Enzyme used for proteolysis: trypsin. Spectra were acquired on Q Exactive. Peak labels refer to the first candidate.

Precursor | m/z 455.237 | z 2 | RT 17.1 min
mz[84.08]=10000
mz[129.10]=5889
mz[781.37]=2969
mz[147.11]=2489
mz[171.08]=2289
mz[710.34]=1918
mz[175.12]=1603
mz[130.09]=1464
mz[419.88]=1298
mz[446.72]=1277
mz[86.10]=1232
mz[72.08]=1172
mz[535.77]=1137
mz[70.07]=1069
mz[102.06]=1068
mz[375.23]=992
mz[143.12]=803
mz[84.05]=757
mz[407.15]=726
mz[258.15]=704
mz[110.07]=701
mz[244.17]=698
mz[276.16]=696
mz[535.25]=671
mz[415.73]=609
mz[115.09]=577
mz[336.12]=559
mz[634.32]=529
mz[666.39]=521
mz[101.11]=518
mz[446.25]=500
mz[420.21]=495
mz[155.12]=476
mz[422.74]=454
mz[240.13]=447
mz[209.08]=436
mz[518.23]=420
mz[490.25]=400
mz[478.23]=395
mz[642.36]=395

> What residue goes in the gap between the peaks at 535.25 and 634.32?
The gap equals 99.07 and corresponds to valine (V), which has a residue mass of 99.07.

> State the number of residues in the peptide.
Residues: 8.

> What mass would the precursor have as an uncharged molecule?
908.459 Da. Working: subtract the proton mass 1.00728 from the m/z, then multiply by 2.

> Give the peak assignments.
y1 147.11; y2 276.16; y3 375.23; y4 490.25; y6 710.34; y7 781.37; b5 535.25; b6 634.32; y1-H2O 129.10; y1-NH3 130.09; y2-H2O 258.15; b3-NH3 240.13; b5-NH3 518.23; a1 101.11; prec-NH3++ 446.72; internal GYD 336.12; internal AGYD 407.15; imm. V 72.08; imm. E-H2O 84.05; imm. K-NH3 84.08; imm. E 102.06

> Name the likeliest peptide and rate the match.
KAGYDVEK - very high

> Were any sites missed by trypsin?
1, located after K1.

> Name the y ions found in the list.
y1, y2, y3, y4, y6 and y7.